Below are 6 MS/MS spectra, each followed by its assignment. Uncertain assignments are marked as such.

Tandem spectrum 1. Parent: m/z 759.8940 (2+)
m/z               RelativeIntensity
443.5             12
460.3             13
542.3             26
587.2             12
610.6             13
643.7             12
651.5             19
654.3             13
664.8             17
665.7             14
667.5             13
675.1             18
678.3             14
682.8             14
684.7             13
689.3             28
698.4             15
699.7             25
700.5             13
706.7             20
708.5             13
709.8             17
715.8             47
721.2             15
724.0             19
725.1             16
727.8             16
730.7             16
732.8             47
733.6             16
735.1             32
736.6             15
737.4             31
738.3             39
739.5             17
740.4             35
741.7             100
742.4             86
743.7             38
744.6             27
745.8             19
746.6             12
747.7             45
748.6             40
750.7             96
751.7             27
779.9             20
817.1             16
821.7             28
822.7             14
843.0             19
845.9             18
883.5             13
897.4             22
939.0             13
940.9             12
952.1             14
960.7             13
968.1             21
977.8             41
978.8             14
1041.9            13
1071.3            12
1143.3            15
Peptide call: none found
Measured neutral mass: 1517.773 Da

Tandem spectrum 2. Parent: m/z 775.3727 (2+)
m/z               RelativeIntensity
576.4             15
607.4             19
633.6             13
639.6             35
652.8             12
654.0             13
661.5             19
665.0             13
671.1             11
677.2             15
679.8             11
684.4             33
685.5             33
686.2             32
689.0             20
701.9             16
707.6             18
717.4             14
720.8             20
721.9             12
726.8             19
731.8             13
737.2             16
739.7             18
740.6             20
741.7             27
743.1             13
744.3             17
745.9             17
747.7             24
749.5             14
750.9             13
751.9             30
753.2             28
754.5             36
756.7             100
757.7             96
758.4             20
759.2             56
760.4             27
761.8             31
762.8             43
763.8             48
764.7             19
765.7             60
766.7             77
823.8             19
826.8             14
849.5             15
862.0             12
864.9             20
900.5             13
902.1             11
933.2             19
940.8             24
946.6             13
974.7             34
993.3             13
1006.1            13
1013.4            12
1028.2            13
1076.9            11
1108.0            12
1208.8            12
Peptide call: not identified
Measured neutral mass: 1548.731 Da

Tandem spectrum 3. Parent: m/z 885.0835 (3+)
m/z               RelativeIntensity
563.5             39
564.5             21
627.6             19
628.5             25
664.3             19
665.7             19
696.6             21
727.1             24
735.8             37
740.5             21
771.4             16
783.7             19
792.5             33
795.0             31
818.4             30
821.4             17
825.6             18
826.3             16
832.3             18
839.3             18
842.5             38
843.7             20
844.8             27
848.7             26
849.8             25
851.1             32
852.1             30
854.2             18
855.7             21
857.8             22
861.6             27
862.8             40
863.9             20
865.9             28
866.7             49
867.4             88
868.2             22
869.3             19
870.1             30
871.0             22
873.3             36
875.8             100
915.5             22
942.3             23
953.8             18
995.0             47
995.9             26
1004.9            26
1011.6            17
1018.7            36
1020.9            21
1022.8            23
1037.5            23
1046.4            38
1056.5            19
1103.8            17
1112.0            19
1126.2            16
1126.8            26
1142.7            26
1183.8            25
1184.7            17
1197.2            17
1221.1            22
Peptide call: SLEDLSGENEEEM(ox)SATPAALPPPPR
Est. probability: 0.60
Next best: another sequence or form - 0.40
Measured neutral mass: 2652.229 Da
Ions assigned:
- 563.5: y_5
- 1046.4: b_20++
- 870.1: b_16++
- 818.4: y_8
- 915.5: y_9
- 740.5: b_13++
- 1056.5: b_10-H2O

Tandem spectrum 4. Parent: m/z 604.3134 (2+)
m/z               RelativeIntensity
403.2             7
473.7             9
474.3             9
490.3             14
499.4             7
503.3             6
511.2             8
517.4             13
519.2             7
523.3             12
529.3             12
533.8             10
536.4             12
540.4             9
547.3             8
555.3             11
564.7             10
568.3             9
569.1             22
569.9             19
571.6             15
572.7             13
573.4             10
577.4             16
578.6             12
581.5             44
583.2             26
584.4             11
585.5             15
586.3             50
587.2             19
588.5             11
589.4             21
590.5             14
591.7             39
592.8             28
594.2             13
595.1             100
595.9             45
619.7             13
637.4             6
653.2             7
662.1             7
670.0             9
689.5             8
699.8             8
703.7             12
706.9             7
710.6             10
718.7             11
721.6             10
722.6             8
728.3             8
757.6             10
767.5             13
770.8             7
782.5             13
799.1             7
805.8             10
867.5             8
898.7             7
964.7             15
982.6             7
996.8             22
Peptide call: no confident match
Measured neutral mass: 1206.612 Da

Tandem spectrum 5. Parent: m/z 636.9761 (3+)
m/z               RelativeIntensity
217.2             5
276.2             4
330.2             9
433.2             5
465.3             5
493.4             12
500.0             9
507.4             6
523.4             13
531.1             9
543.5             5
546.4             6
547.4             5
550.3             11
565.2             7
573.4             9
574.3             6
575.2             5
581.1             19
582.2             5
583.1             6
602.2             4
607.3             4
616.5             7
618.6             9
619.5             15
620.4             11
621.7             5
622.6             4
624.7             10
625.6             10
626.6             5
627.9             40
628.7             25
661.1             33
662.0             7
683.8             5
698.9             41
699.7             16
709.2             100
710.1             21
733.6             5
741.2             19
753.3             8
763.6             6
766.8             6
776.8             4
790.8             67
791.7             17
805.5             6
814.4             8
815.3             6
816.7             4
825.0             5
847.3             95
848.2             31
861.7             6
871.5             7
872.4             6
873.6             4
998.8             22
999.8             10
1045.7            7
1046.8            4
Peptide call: SELYPYAAAFHESPAQK
Est. probability: 0.60
Next best: another sequence or form - 0.40
Measured neutral mass: 1907.906 Da
Ions assigned:
- 709.2: y_13++
- 847.3: y_15++
- 790.8: y_14++
- 493.4: b_4
- 330.2: b_3
- 753.3: b_6
- 217.2: b_2
- 543.5: y_10++

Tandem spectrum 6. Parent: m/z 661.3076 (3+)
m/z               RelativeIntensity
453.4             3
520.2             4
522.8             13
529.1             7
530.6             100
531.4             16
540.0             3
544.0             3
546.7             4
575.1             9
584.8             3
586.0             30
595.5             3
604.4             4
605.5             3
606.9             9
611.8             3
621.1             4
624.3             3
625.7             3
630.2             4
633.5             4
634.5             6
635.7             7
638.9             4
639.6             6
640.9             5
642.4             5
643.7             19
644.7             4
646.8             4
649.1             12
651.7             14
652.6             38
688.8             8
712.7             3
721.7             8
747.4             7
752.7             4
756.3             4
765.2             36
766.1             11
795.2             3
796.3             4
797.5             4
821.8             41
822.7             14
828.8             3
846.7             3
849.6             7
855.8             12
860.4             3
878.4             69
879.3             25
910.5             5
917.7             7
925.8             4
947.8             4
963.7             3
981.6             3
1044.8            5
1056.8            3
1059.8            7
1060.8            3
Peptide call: no confident match
Measured neutral mass: 1980.901 Da

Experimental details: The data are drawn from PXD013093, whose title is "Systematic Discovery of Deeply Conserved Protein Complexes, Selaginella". Taxon: Selaginella moellendorffii. Proteins were cut into peptides with trypsin. Instrument of acquisition: Orbitrap Fusion Lumos. Fragment m/z values are accurate only to about 0.5.